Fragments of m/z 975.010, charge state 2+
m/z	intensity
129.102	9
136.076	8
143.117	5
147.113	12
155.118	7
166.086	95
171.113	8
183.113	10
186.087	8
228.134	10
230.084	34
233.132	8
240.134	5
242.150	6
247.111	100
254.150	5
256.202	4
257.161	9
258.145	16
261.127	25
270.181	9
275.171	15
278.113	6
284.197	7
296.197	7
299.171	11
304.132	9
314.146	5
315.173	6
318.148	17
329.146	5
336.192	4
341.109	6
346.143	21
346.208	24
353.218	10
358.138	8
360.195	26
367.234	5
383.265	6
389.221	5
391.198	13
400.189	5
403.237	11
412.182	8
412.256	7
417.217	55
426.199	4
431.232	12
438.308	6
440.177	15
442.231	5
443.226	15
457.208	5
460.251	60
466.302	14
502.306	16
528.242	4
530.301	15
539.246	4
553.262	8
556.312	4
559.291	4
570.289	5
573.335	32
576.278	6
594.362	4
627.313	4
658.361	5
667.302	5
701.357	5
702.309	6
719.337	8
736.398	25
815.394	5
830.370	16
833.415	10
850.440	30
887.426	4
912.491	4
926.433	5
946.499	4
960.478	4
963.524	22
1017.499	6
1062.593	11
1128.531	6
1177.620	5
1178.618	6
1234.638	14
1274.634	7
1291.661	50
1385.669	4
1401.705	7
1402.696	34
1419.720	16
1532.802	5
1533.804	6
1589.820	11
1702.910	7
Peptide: VM[Oxidation]LGIQGGDVLNYINAQK - 0.99
Modified residues: oxidation on M2 | Monoisotopic mass: 1948.0088 Da | Neutral mass: 1948.005 Da
Peaks accounted for:
129.102,y1-H2O
136.076,Imm-Y
143.117,internal-LG-CO
147.113,y1
171.113,internal-LG
183.113,b2-CH4SO
186.087,internal-QG
228.134,internal-LN
233.132,internal-M[Oxidation]L-CO
242.150,internal-IQ
247.111,b2
257.161,y2-H2O
258.145,y2-NH3
261.127,internal-M[Oxidation]L
275.171,y2
278.113,internal-NY
284.197,internal-LGI
296.197,b3-CH4SO
299.171,internal-GIQ
314.146,internal-NAQ
318.148,internal-M[Oxidation]LG
329.146,internal-GGDV
346.208,y3
353.218,b4-CH4SO
358.138,internal-QGGD
360.195,b3
389.221,a4
391.198,internal-LNY
412.256,internal-LGIQ
417.217,b4
431.232,internal-M[Oxidation]LGI
442.231,internal-DVLN
443.226,y4-NH3
460.251,y4
466.302,b5-CH4SO
502.306,a5
530.301,b5
556.312,y5-NH3
573.335,y5
594.362,b6-CH4SO
658.361,b6
701.357,y13-H2O²⁺
736.398,y6
833.415,y7-NH3
850.440,y7
887.426,b9
946.499,y8-NH3
963.524,y8
1062.593,y9
1177.620,y10
1178.618,y10 M+1
1234.638,y11
1274.634,y12-NH3
1291.661,y12
1401.705,y13-H2O
1402.696,y13-NH3
1419.720,y13
1532.802,y14
1533.804,y14 M+1
1589.820,y15
1702.910,y16

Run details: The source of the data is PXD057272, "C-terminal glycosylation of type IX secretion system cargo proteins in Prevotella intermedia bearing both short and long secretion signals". The sample under study is from Prevotella intermedia ATCC 25611 = DSM 20706. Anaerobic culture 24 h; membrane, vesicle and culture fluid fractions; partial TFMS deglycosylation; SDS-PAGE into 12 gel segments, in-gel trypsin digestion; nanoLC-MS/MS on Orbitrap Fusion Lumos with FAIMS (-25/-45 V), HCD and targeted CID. Sample conditions: strain: ATCC 25611; medium: brain-heart infusion and tryptic soy broth with hemin, vitamin K and cysteine; time: 24 h growth. Proteins were cut into peptides with trypsin. Mass spectrometer used: Orbitrap Fusion Lumos.